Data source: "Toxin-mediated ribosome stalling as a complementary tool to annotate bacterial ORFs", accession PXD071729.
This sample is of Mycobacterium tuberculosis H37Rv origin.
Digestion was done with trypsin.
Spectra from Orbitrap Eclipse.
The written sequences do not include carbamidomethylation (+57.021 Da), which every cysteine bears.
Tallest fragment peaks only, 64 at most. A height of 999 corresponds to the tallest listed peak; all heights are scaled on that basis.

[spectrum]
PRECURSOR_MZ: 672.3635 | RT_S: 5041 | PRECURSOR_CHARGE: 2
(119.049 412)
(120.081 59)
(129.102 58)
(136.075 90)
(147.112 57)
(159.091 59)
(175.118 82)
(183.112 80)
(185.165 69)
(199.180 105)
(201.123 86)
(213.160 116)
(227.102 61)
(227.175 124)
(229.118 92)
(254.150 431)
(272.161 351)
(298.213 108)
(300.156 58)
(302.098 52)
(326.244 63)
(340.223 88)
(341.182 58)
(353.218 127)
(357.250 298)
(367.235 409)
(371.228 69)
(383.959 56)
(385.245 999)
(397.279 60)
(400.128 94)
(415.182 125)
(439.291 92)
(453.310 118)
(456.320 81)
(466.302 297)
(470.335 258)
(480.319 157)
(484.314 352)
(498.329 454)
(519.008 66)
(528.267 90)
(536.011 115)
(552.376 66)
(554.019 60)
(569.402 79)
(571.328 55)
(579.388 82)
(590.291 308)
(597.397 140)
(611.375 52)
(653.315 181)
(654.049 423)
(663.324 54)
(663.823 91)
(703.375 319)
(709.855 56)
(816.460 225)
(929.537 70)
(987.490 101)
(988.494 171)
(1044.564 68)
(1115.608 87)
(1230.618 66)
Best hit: IDADLLLGEQTR (very high)
Modifications: none | Elemental formula: C57H98N16O21 | Theoretical neutral mass: 1342.7092 Da | Backbone bonds with an ion: 8 of 11 | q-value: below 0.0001 | Protein match: Uncharacterized protein Rv1366 (Rv1366, P9WLZ5) | Location: 107-118 | Observed mass: 1342.712 Da
Fragment annotation:
mz,ion
175.12,y1
201.12,a2
229.12,b2
272.16,a3
300.16,b3
302.10,int DAD
397.28,int LLLG
415.18,b4
528.27,b5
590.29,y5
703.38,y6
816.46,y7
929.54,y8
1044.56,y9
1115.61,y10
1230.62,y11